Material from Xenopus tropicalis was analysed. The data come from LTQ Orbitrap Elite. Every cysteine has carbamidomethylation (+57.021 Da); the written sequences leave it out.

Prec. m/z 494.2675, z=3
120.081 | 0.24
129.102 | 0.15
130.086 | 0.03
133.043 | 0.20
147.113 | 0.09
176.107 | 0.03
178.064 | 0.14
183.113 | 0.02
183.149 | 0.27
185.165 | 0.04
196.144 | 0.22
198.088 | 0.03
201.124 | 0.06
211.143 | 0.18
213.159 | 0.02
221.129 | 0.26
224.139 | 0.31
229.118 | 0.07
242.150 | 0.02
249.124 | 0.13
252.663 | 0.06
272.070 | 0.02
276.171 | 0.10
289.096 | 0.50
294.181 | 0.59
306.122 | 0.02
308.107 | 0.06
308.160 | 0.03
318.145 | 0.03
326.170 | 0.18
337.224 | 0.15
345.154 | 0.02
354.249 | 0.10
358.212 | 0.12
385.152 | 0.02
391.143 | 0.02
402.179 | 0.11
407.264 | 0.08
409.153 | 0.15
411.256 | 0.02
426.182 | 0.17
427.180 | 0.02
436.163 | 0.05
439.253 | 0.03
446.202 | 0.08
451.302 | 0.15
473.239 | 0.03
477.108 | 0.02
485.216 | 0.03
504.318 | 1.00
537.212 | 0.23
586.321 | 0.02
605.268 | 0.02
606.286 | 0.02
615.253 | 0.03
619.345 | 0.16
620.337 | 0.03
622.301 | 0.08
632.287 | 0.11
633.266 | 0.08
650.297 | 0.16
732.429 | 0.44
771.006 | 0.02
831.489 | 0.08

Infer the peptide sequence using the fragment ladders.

The precursor sits at m/z 494.2675 with charge 3+, so the neutral mass is 1479.781 Da.

With water plus a proton (19.018) as the starting point, the y ladder from the C-terminus reads:
y1 147.113: +128.095 = K
y2 294.181: +147.068 = F
y3 407.264: +113.083 = L/I
y4 504.318: +97.054 = P
y5 619.345: +115.027 = D
y6 732.429: +113.084 = L/I
y7 831.489: +99.060 = V
Delta (MH+ - last y): 649.30 = residues left unassigned

Series: b; read from: N-terminus; start: a proton (1.007):
b2 249.124: +248.117 = maybe F + T; order not shown
b3 409.153: +160.029 = C(+57.02)
b4 537.212: +128.059 = Q
b5 650.297: +113.085 = L/I

These singly charged ions give only part of the sequence: [248.117 Da]CQLVLDPLFK. I and L are not distinguished.

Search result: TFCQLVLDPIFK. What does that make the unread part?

248.117: TF, 248.116 by calculation
The whole peptide comes to 1479.780 Da, against 1479.781 measured.

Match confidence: 0.99
Peaks accounted for: y1 +K = 147.113, y2 +F = 294.181, y3 +I = 407.264, y4 +P = 504.318, y4^2 = 252.663, y5 +D = 619.345, y6 +L = 732.429, y7 +V = 831.489, y9^3 +QL = 358.212, b2 +TF = 249.124, b3 +C = 409.153, b4 +Q = 537.212, b5 +L = 650.297, y1-18 = 129.102, y1-17 = 130.086, y2-18 = 276.171, b3-18 = 391.143, b5-18 = 632.287, b5-17 = 633.266, a2 = 221.129, a5 = 622.301, internal PI-28 = 183.149, internal LV-28 = 185.165, internal LD-28 = 201.124, internal PI = 211.143, internal LV = 213.159, internal LD = 229.118, internal QL = 242.150, internal CQ = 289.096, internal FC = 308.107, internal LDP = 326.170, internal CQL = 402.179, internal FCQ = 436.163, internal LDPI = 439.253, internal DPIF = 473.239, F immonium = 120.081, C(cam) immonium = 133.043, y5 iso1 = 620.337